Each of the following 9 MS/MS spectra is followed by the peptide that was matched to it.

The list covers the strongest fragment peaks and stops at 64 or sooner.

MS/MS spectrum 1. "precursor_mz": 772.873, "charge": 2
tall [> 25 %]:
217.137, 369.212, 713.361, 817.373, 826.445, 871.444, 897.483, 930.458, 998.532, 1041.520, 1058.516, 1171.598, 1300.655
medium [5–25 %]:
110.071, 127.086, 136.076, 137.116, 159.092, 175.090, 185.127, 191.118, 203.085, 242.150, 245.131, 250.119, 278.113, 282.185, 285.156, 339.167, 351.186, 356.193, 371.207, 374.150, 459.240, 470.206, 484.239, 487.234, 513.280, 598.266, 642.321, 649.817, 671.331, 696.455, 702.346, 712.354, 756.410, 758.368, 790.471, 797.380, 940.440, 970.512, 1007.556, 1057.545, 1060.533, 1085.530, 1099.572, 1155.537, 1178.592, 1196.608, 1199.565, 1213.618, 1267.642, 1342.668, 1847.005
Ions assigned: 185.127 y(1) +R(+10), 369.212 y(3) +PS, 484.239 y(4) +D, 702.346 y(6) +FA, 817.373 y(7) +D, 930.458 y(8) +I, 1058.516 y(9) +Q, 1171.598 y(10) +L, 1342.668 y(12) +GN, 203.085 b(2) +AM, 374.150 b(4) +GN, 487.234 b(5) +L, 1267.642 y(11)-H2O, 470.206 b(5)-NH3, 598.266 b(6)-NH3, 175.090 a(2), 459.240 a(5), 242.150 internal LQ, 285.156 internal GNL, 356.193 internal NLQ
What it could be:
1) AMGNLQIDFADPSR(+10) (99%)
Formula: C59[13C]6H103N15[15N]4O22S | Backbone bonds with an ion: 9 of 13 | Source protein: Guanine nucleotide-binding protein G(i) subunit alpha-2 (GNAI2, P04899)

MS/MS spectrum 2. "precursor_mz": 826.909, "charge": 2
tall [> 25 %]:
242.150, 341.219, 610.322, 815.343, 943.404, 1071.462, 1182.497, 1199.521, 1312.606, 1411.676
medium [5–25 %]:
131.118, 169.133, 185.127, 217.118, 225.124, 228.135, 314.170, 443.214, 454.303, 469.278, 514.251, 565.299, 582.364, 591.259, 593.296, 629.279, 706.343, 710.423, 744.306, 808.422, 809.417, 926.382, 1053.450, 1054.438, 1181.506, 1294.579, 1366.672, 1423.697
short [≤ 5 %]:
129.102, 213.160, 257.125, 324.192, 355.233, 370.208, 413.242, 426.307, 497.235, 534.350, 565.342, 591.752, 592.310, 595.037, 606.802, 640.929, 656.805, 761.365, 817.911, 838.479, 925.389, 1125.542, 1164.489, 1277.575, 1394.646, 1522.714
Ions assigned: 185.127 y(1) +R(+10), 314.170 y(2) +E, 443.214 y(3) +E, 514.251 y(4) +A, 629.279 y(5) +D, 744.306 y(6) +D, 815.343 y(7) +A, 943.404 y(8) +Q, 1071.462 y(9) +Q, 1199.521 y(10) +Q, 1312.606 y(11) +L, 656.805 y(11)^2, 1411.676 y(12) +V, 706.343 y(12)^2, 242.150 b(2) +IQ, 341.219 b(3) +V, 454.303 b(4) +L, 582.364 b(5) +Q, 710.423 b(6) +Q, 838.479 b(7) +Q, 925.389 y(8)-H2O, 926.382 y(8)-NH3, 1053.450 y(9)-H2O, 1054.438 y(9)-NH3, 1181.506 y(10)-H2O, 1182.497 y(10)-NH3, 591.259 y(10)-H2O^2, 591.752 y(10)-NH3^2, 1394.646 y(12)-NH3, 1522.714 y(13)-NH3, 761.365 y(13)-H2O^2, 225.124 b(2)-NH3, 324.192 b(3)-NH3, 565.342 b(5)-NH3, 426.307 a(4), 817.911 parent-H2O^2, 213.160 internal VL, 228.135 internal QV, 257.125 internal QQ, 370.208 internal LQQ, 469.278 internal QVLQ
What it could be:
1) IQVLQQQADDAEER(+10) (99%)
Formula: C61[13C]6H111N17[15N]4O27 | Backbone bonds with an ion: 12 of 13

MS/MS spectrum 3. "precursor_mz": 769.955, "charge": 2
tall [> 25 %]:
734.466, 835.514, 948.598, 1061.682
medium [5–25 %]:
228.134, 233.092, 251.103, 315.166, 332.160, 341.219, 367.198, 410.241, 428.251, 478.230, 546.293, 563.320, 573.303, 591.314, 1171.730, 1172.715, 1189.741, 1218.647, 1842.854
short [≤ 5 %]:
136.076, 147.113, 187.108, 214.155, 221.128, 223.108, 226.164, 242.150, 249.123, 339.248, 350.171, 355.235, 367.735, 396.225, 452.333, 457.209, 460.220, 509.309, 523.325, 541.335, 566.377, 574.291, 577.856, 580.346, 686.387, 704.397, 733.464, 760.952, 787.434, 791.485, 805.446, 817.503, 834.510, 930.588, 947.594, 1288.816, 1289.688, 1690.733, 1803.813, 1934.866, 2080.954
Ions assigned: 226.164 y(2) +AK(+8), 339.248 y(3) +L, 452.333 y(4) +L, 566.377 y(5) +N, 734.466 y(7) +PA, 367.735 y(7)^2, 835.514 y(8) +T, 948.598 y(9) +L, 1061.682 y(10) +L, 1189.741 y(11) +Q, 1288.816 y(12) +V, 251.103 b(2) +YS, 350.171 b(3) +V, 478.230 b(4) +Q, 591.314 b(5) +L, 704.397 b(6) +L, 805.446 b(7) +T, 817.503 y(8)-H2O, 930.588 y(9)-H2O, 1171.730 y(11)-H2O, 1172.715 y(11)-NH3, 233.092 b(2)-H2O, 332.160 b(3)-H2O, 460.220 b(4)-H2O, 573.303 b(5)-H2O, 574.291 b(5)-NH3, 686.387 b(6)-H2O, 787.434 b(7)-H2O, 223.108 a(2), 563.320 a(5), 760.952 parent-H2O^2, 187.108 internal SV, 214.155 internal QL-CO, 228.134 internal VQ, 242.150 internal QL, 315.166 internal SVQ, 341.219 internal VQL, 355.235 internal QLL, 396.225 internal PANL, 428.251 internal SVQL, 509.309 internal PANLL, 580.346 internal PANLLA, 136.076 Imm-Y
What it could be:
1) YSVQLLTPANLLAK(+8) (99%)
Formula: C65[13C]6H119N15[15N]2O20 | Backbone bonds with an ion: 10 of 13 | Source protein: RuvB-like 1 (RUVBL1, Q9Y265)

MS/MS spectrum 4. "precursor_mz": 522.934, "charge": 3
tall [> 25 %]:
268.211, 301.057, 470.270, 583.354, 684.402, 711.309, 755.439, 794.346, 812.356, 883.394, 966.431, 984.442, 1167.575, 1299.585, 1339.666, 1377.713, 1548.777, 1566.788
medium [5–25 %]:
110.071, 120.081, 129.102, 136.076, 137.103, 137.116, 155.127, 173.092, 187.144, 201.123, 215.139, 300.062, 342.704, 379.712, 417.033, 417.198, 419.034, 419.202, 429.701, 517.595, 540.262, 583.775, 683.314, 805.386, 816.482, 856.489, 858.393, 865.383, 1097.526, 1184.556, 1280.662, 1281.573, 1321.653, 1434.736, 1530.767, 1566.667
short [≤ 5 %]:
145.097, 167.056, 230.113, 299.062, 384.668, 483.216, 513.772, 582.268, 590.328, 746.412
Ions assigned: 155.127 y(1) +K(+8), 268.211 y(2) +I, 470.270 y(4) +SD, 583.354 y(5) +L, 684.402 y(6) +T, 342.704 y(6)^2, 755.439 y(7) +A, 856.489 y(8) +T, 419.202 b(3) +HR(+10)D, 582.268 b(4) +Y, 711.309 b(5) +E, 812.356 b(6) +T, 883.394 b(7) +A, 984.442 b(8) +T, 1097.526 b(9) +L, 1184.556 b(10) +S, 1299.585 b(11) +D, 137.116 y(1)-H2O, 794.346 b(6)-H2O, 865.383 b(7)-H2O, 966.431 b(8)-H2O, 540.262 b(9)-H2O^2, 583.775 b(10)-H2O^2, 1281.573 b(11)-H2O, 683.314 a(5), 1566.788 parent, 145.097 internal TA-CO, 173.092 internal TA, 187.144 internal TL-CO, 201.123 internal LS, 215.139 internal TL, 417.198 internal TLSD, 110.071 Imm-H, 136.076 Imm-Y
What it could be:
1) HR(+10)DYETATLSDIK(+8) (99%)
Formula: C54[13C]12H105N13[15N]6O24 | Backbone bonds with an ion: 10 of 12 | Source protein: Alpha-actinin-4 (ACTN4, O43707)

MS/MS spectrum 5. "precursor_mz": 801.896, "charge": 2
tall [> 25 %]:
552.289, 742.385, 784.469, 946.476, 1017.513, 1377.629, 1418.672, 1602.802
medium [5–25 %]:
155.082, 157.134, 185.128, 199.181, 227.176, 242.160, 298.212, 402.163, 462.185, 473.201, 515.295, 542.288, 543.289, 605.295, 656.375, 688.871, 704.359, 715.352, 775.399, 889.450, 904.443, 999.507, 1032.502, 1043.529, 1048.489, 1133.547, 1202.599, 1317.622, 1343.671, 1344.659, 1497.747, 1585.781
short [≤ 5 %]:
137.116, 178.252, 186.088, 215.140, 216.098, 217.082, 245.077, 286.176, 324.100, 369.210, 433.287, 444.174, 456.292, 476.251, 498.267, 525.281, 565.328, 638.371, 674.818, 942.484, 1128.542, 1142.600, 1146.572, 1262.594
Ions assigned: 242.160 y(2) +SK(+8), 456.292 y(4) +TL, 742.385 y(7) +GND, 889.450 y(8) +F, 946.476 y(9) +G, 1017.513 y(10) +A, 1202.599 y(12) +GQ, 1317.622 y(13) +D, 1418.672 y(14) +T, 185.128 b(2) +AI, 286.176 b(3) +T, 137.116 y(1)-H2O, 999.507 y(10)-H2O, 1128.542 y(11)-NH3, 157.134 a(2), 1602.802 parent, 402.163 internal TDGQ
What it could be:
1) AITDGQAGFGNDTLSK(+8) (99%)
Formula: C61[13C]6H107N17[15N]2O26 | Backbone bonds with an ion: 9 of 15 | Source protein: YTH domain-containing family protein 3 (YTHDF3, Q7Z739)

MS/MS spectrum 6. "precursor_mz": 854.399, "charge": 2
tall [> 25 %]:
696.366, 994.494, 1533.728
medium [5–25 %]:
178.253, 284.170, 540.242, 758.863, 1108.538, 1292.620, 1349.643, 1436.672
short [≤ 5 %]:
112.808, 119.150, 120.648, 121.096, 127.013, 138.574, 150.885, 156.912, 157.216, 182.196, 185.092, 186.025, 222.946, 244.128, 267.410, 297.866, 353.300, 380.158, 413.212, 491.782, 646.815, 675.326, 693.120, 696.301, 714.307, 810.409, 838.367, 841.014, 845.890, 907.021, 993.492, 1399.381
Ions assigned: 284.170 y(2) +EK(+8), 413.212 y(3) +E, 696.366 y(6) +PSV, 810.409 y(7) +N, 994.494 y(9) +PS, 1108.538 y(10) +N, 1292.620 y(12) +PS, 646.815 y(12)^2, 1349.643 y(13) +G, 675.326 y(13)^2, 1436.672 y(14) +S, 1533.728 y(15) +P, 714.307 b(8), 696.301 b(8)-H2O, 244.128 a(3), 845.890 parent-NH3^2, 185.092 internal SP, 540.242 internal PSGPSN
What it could be:
1) SSPSGPSNPSNPSVEEK(+8) (99%)
Formula: C63[13C]6H110N18[15N]2O30 | Backbone bonds with an ion: 10 of 16 | Source protein: BRI3-binding protein (BRI3BP, Q8WY22)

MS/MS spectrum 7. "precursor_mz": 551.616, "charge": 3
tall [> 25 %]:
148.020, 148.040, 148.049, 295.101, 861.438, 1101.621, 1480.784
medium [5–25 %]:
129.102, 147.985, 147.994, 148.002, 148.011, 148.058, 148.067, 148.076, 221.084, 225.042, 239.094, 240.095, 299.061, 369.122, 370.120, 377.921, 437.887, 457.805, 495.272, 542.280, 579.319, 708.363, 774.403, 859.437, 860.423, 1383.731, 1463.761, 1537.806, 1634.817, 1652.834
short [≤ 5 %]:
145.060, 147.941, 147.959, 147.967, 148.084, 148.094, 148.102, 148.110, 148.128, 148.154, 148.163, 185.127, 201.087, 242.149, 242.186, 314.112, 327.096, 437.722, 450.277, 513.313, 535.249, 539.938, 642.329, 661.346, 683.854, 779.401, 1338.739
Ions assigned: 185.127 y(1) +R(+10), 450.277 y(3) +EK(+8), 579.319 y(4) +E, 708.363 y(5) +E, 779.401 y(6) +A, 1383.731 y(11), 1480.784 y(12) +P, 1537.806 y(13) +G, 437.722 b(8)^2, 683.854 y(11)-NH3^2, 1463.761 y(12)-NH3, 145.060 a(2), 1652.834 parent
What it could be:
1) DGPVR(+10)PQNAEEEK(+8)R(+10) (99%)
Formula: C48[13C]18H109N13[15N]10O25 | Backbone bonds with an ion: 8 of 13 | Source protein: Zinc transporter SLC39A7 (SLC39A7, Q92504)

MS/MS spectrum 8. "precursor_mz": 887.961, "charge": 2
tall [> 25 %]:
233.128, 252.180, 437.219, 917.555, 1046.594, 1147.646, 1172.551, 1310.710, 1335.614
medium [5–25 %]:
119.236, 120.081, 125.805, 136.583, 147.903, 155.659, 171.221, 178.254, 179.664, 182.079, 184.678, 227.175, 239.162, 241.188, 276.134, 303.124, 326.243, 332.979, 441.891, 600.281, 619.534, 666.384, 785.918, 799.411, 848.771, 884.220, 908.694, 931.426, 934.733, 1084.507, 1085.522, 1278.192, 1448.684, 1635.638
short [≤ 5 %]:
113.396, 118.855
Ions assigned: 252.180 y(2) +PK(+8), 917.555 y(9), 1046.594 y(10) +E, 1147.646 y(11) +T, 1310.710 y(12) +Y, 785.918 y(14)^2 +PY, 120.081 Imm-F
What it could be:
1) FGPYYTEPVIAGLDPK(+8) (90%)
Formula: C79[13C]6H123N15[15N]2O24 | Backbone bonds with an ion: 6 of 15 | Source protein: Proteasome subunit beta type-3 (PSMB3, P49720)

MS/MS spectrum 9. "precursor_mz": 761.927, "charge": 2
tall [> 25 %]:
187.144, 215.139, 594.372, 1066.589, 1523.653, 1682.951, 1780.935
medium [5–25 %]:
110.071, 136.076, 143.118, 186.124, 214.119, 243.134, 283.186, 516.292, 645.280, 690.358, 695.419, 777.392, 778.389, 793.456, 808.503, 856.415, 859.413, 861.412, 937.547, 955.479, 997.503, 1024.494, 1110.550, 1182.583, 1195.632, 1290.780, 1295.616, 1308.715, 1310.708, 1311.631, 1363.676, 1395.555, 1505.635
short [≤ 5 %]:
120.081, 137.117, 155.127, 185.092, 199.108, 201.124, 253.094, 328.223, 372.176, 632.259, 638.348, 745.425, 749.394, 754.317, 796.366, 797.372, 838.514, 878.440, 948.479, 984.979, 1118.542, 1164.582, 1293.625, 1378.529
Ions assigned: 155.127 y(1) +K(+8), 283.186 y(2) +Q, 594.372 y(5) +PTI, 695.419 y(6) +T, 808.503 y(7) +I, 937.547 y(8) +E, 1066.589 y(9) +E, 1195.632 y(10) +E, 1308.715 y(11) +L, 215.139 b(2) +TI, 328.223 b(3) +L, 137.117 y(1)-H2O, 187.144 a(2), 372.176 internal LEE
What it could be:
1) TILEEEITPTIQK(+8) (99%)
Formula: C61[13C]6H115N13[15N]2O24 | Backbone bonds with an ion: 9 of 12 | Source protein: Structural maintenance of chromosomes protein 2 (SMC2, O95347)

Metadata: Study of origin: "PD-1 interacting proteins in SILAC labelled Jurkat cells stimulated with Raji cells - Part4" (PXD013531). organism=Homo sapiens. Digested with trypsin. MS used: Orbitrap Fusion Lumos. Fragments with a clear isotope pattern were recalculated as singly charged ions.